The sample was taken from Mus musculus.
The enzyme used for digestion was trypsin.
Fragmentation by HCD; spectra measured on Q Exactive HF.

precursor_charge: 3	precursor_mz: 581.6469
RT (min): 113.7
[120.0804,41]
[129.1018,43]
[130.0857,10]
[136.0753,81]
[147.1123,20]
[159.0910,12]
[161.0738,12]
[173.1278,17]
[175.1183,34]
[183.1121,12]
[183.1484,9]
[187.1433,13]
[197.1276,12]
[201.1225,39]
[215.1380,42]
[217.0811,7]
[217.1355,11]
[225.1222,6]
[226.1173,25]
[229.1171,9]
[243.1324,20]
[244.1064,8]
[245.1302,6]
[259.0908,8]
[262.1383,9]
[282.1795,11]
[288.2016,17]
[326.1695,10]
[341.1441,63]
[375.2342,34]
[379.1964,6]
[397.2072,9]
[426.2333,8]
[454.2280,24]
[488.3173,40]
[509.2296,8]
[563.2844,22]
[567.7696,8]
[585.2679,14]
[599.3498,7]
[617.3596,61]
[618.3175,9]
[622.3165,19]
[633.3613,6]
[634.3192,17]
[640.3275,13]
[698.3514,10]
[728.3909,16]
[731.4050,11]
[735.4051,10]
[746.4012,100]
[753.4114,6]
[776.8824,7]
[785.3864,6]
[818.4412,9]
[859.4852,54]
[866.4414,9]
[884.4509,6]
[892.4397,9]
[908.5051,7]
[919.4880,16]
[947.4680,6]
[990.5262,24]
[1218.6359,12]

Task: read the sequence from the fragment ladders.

In neutral form, the 3+ precursor at m/z 581.6469 has a mass of 1741.919 Da.

The y ladder begins at 19.018 (water plus a proton) and is read from the C-terminus:
y1 175.1183: +156.1005 = R
y2 288.2016: +113.0833 = L/I
y3 375.2342: +87.0326 = S
y4 488.3173: +113.0831 = L/I
y5 617.3596: +129.0423 = E
y6 746.4012: +129.0416 = E
y7 859.4852: +113.0840 = L/I
y8 990.5262: +131.0410 = M
y10 1218.6359: +228.1097 = a mass that would fit D + L/I, or E + V, or M + P
Difference between MH+ and the last y ion: 524.29 = a stretch that the mass alone does not identify

Reading the b ions from the N-terminus, with a proton (1.007) as the start:
b2 201.1225: +200.1152 = a mass that would fit L/I + S, or T + V
b(n) 640.3275: +439.2050 = a stretch that the mass alone does not identify
b(n) 753.4114: +113.0839 = L/I
b(n) 884.4509: +131.0395 = M

Joining the ladders at b 201.1225 and y 1218.6359: 324.18 = a stretch that the mass alone does not identify
Joining the ladders at b 640.3275 and y 1218.6359: 115.03 = D

From these steps alone: [gap 200.1152][gap 324.18]DLMLEELSLR. Leu and Ile weigh the same, so both are written L.

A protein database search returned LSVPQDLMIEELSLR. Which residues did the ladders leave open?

- LS: calculated 200.116, observed 200.1152
- VPQ: calculated 324.180, observed 324.18
The whole peptide comes to 1741.928 Da, against 1741.919 measured.

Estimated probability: 99%
Labelled peaks: 173.1278 a2, 175.1183 y1, 183.1121 b2-H2O, 197.1276 VP internal, 201.1225 b2, 215.1380 IE-CO internal, 217.1355 LM-CO internal, 225.1222 IE-H2O internal, 226.1173 PQ internal, 229.1171 DL internal, 243.1324 IE internal, 245.1302 LM internal, 259.0908 EE internal, 282.1795 b3-H2O, 288.2016 y2, 341.1441 PQD internal, 375.2342 y3, 454.2280 PQDL internal, 488.3173 y4, 585.2679 PQDLM internal, 599.3498 y5-H2O, 617.3596 y5, 622.3165 b6-H2O, 640.3275 b6, 698.3514 PQDLMI internal, 728.3909 y6-H2O, 735.4051 b7-H2O, 746.4012 y6, 753.4114 b7, 859.4852 y7, 866.4414 b8-H2O, 884.4509 b8, 990.5262 y8, 1218.6359 y10